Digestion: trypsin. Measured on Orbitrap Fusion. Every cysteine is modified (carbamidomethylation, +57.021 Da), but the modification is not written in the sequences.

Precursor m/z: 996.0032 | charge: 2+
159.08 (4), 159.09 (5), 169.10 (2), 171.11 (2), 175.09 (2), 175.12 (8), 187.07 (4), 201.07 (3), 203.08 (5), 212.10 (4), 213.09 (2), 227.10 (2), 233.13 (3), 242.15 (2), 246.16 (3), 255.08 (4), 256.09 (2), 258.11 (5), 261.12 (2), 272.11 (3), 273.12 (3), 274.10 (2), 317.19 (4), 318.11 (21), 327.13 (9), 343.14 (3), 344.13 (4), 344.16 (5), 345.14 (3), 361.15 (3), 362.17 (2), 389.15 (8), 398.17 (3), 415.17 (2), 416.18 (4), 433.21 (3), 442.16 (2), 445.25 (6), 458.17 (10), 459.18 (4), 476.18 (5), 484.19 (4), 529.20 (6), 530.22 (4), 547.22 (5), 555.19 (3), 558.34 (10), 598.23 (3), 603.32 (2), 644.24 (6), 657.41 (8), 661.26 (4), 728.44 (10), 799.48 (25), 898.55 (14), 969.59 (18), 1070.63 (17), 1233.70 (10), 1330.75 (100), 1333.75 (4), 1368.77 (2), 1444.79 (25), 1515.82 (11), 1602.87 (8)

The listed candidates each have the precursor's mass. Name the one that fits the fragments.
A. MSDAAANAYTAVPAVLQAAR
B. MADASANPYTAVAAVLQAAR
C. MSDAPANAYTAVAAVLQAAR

B (MADASANPYTAVAAVLQAAR). b and y ion matches: 13 for A, 22 for B and 12 for C.

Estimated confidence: very high
Peak labels:
159.08,internal AS
171.11,internal AV
175.09,a2
175.12,y1
187.07,internal AD
203.08,b2
212.10,internal NP
233.13,internal PY-28
242.15,internal LQ
246.16,y2
256.09,internal DAS-18
258.11,internal ADA
261.12,internal PY
273.12,internal SAN
274.10,internal DAS
317.19,y3
318.11,b3
344.16,internal ASAN
345.14,internal ADAS
361.15,a4
362.17,internal PYT
389.15,b4
433.21,internal PYTA
445.25,y4
458.17,b5-18
476.18,b5
529.20,b6-18
547.22,b6
558.34,y5
603.32,internal PYTAVA
644.24,b7-17
657.41,y6
661.26,b7
728.44,y7
799.48,y8
898.55,y9
969.59,y10
1070.63,y11
1233.70,y12
1330.75,y13
1444.79,y14
1515.82,y15
1602.87,y16